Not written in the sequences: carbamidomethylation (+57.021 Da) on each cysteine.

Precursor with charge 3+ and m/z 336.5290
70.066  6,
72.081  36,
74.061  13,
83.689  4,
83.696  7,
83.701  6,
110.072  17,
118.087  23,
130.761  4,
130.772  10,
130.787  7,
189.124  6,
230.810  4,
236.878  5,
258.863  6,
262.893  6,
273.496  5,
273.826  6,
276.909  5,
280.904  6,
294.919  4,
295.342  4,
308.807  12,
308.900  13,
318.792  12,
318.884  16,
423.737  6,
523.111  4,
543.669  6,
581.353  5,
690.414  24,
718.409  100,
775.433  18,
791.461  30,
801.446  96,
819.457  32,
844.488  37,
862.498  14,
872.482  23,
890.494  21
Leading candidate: RKAPQHTAV
P(correct): 95%
Molecular formula: C43H74N16O12
Error: -2.0 ppm
Share of listed intensity explained: 68%
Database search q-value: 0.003
Measured neutral mass: 1006.565 Da
Order not shown by the fragments: R1-Q5
Peak labels: 118.087 y1; 189.124 y2; 581.353 b5; 718.409 b6; 819.457 b7; 890.494 b8; 801.446 b7-H2O; 872.482 b8-H2O; 690.414 a6; 791.461 a7; 862.498 a8; 70.066 imm. P; 72.081 imm. V; 74.061 imm. T; 110.072 imm. H

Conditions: Species: Homo sapiens. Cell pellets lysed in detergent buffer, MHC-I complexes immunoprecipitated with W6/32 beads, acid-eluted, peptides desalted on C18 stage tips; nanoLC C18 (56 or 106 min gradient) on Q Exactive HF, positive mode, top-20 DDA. Enzyme field: none; sample not digested. Acquisition instrument: Q Exactive HF.